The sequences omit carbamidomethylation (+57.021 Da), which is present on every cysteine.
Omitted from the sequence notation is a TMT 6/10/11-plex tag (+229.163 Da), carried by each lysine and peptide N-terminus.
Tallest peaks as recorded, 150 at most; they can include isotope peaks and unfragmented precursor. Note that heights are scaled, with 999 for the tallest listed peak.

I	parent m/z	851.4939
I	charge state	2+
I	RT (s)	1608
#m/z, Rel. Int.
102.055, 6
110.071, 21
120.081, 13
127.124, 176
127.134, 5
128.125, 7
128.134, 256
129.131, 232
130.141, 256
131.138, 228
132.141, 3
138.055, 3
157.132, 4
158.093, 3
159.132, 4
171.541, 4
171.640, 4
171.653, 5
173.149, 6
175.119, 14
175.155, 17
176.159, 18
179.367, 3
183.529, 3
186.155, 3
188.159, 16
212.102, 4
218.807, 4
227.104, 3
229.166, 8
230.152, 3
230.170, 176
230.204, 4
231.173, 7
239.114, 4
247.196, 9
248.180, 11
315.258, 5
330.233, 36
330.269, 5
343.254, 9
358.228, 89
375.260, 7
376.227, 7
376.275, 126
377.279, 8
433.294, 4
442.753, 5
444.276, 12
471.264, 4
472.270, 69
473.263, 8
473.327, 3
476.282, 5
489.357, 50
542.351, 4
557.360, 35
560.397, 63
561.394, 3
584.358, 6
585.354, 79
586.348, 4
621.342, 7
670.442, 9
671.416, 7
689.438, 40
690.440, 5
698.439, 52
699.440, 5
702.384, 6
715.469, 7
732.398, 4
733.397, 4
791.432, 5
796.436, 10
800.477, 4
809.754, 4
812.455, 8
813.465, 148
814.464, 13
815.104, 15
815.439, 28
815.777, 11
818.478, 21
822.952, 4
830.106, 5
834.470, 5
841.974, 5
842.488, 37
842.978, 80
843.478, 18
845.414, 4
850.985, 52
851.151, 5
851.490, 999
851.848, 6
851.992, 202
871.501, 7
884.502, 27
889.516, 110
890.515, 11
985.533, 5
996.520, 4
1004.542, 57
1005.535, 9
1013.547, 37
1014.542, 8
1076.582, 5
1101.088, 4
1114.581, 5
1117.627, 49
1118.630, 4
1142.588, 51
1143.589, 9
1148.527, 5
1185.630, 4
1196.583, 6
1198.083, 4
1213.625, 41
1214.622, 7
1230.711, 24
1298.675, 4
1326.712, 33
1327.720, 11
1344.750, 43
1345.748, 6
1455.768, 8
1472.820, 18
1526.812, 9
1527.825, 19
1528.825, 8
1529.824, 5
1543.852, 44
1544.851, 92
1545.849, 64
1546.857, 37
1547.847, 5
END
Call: QNLLDAEEALK
ID confidence: very strong
Modifications: only the fixed ones; Elemental formula: C69[13C]8H130N16[15N]2O24; Explained intensity: 83%; Measured neutral mass: 1700.973 Da; Stretches of unproven order: none
Marked peaks:
mz,ion
376.275,y1
489.357,y2
560.397,y3
689.438,y4
818.478,y5
889.516,y6
1004.542,y7
1117.627,y8
1230.711,y9
1344.750,y10
358.228,b1
472.270,b2
585.354,b3
698.439,b4
813.465,b5
884.502,b6
1013.547,b7
1142.588,b8
1213.625,b9
1326.712,b10
800.477,y5-18
871.501,y6-18
796.436,b5-17
996.520,b7-17
330.233,a1
444.276,a2
557.360,a3
670.442,a4
1185.630,a9
842.488,parent-18^2
842.978,parent-17^2
851.490,parent^2
102.055,imm(E)
230.170,intact tag
127.124,reporter ion
127.134,reporter ion
128.125,reporter ion
128.134,reporter ion
129.131,reporter ion
130.141,reporter ion
131.138,reporter ion
132.141,reporter ion M+1
231.173,intact tag M+1
377.279,y1 M+1
690.440,y4 M+1
699.440,b4 M+1
814.464,b5 M+1
843.478,parent-17^2 M+1
851.992,parent^2 M+1
890.515,y6 M+1
1014.542,b7 M+1
1118.630,y8 M+1
1143.589,b8 M+1
1214.622,b9 M+1
1327.720,b10 M+1
1345.748,y10 M+1

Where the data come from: Source organism: Gallus gallus. Recorded for this sample: strain: specific-pathogen-free chicken; material: bursa of Fabricius; fraction: 5. The proteins underwent trypsin digestion. Note that the data were acquired on Q Exactive Plus with HCD fragmentation.